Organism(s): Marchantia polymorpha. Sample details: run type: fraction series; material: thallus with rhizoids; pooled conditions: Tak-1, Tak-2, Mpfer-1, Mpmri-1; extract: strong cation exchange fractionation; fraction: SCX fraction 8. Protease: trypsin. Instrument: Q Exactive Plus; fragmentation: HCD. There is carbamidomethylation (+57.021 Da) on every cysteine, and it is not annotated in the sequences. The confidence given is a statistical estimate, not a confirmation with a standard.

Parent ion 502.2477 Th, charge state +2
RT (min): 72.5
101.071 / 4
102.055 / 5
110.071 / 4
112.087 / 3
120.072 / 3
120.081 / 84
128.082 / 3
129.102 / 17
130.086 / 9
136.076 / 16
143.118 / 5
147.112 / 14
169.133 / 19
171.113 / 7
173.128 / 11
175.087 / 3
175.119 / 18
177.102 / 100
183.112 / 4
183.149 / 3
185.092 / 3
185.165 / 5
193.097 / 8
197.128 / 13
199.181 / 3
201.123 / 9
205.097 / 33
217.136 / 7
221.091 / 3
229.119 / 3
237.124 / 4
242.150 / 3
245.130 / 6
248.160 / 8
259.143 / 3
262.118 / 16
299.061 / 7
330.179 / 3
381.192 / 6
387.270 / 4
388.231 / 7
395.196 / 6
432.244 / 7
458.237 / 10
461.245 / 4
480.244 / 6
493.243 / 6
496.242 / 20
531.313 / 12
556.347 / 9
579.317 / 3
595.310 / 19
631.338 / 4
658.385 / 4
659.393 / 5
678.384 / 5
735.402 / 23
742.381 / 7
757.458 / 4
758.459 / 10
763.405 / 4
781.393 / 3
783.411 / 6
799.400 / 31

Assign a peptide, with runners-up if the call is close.
GFGFVTM[Oxidation]TK
Posterior probability: 99%

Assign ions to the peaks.
120.081,F immonium
129.102,y1-H2O+
130.086,y1-NH3+
147.112,y1+
173.128,internal-VT-CO
177.102,a2+
183.112,internal-VT-H2O
201.123,internal-VT
205.097,b2+
248.160,y2+
262.118,b3+
395.196,y3+
432.244,y4-CH4SO+
493.243,prec-H2O++
496.242,y4+
531.313,y5-CH4SO+
595.310,y5+
678.384,y6-CH4SO+
735.402,y7-CH4SO+
742.381,y6+
781.393,y7-H2O+
799.400,y7+